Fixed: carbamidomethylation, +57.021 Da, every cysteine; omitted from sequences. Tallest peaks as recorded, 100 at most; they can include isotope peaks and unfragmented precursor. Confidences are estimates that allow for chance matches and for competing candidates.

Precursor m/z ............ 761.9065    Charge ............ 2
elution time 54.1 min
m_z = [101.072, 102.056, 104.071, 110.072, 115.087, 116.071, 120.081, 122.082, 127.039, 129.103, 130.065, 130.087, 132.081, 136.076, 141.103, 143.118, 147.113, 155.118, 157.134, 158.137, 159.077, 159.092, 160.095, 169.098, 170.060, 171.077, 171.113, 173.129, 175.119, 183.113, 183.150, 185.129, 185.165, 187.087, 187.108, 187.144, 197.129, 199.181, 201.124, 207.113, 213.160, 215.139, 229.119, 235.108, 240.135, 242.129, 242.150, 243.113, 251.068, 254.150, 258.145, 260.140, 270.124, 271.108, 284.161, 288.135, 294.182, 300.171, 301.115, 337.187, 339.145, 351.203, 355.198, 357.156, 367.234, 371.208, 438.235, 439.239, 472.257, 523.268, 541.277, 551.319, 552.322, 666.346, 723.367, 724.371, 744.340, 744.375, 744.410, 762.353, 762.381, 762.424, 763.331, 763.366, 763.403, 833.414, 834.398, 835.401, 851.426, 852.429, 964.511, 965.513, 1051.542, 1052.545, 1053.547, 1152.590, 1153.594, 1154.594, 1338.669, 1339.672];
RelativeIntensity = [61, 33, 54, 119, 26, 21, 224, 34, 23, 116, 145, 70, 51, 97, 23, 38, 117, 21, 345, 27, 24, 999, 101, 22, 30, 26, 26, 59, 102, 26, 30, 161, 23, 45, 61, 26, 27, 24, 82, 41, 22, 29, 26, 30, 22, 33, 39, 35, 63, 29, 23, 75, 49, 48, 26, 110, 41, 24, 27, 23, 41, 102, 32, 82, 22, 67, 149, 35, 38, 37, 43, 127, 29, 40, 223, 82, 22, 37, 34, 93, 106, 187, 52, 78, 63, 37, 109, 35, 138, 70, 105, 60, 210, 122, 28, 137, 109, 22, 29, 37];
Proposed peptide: AIWTSIQGDLSGFK (confidence 0.99)
Chemical formula: C70H107N17O21
Monoisotopic mass: 1521.7827 Da
Error: +10.3 ppm
Explained intensity: 67%
Cleavages seen: 12 of 13
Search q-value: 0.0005
Neutral mass: 1521.798 Da
Order not shown by the fragments: A1-I2
Annotation:
147.11 y1
294.18 y2
351.20 y3
438.24 y4
551.32 y5
666.35 y6
723.37 y7
851.43 y8
964.51 y9
1051.54 y10
1152.59 y11
1338.67 y12
185.13 b2
371.21 b3
472.26 b4
129.10 y1-H2O
130.09 y1-NH3
833.41 y8-H2O
834.40 y8-NH3
541.28 b5-H2O
157.13 a2
173.13 internal SI-CO
183.11 internal SI-H2O
201.12 internal SI
229.12 internal DL
240.14 internal LSG-H2O
242.15 internal IQ
258.15 internal LSG
260.14 internal WT-CO
270.12 internal WT-H2O
288.14 internal WT
300.17 internal IW
301.12 internal QGD
101.07 immonium Q
120.08 immonium F
159.09 immonium W
158.14 a2 isotope
160.10 immonium W isotope
439.24 y4 isotope
552.32 y5 isotope
724.37 y7 isotope
835.40 y8-NH3 isotope
852.43 y8 isotope
965.51 y9 isotope
1052.55 y10 isotope
1053.55 y10 2nd isotope
1153.59 y11 isotope
1154.59 y11 2nd isotope
1339.67 y12 isotope

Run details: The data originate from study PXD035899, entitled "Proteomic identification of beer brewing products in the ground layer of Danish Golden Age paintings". Peptides were produced with trypsin as the protease. The fragmentation method was HCD, and the measurements were made on Q Exactive HF.